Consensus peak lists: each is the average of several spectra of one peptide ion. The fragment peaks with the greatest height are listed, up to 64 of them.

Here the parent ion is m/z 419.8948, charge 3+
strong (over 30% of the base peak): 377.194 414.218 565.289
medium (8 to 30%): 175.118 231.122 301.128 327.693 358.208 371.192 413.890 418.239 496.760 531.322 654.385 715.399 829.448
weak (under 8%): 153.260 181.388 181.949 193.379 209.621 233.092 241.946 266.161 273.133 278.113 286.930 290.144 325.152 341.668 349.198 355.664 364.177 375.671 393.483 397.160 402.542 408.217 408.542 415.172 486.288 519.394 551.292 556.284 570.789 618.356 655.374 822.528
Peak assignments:
175.118 y1
290.144 y2
418.239 y3
209.621 y3++
531.322 y4
618.356 y5
715.399 y6
358.208 y6++
829.448 y7
496.760 y8++
565.289 y9++
377.194 y9+++
266.161 b2
364.177 b6++
349.198 y6-H2O++
556.284 y9-H2O++
355.664 b6-NH3++
413.890 precursor-H2O+++
414.218 precursor-NH3+++
273.133 internal-HY-CO
278.113 internal-YN
301.128 internal-HY
415.172 internal-HYN
ID: KHYNPSLKDR
Reliability: near certain, 99%
Next best: none
Modifications: none
Formula: C55H88N18O16
Bond coverage: 9 of 9
Order taken from the database: none

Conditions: Fragmented by HCD.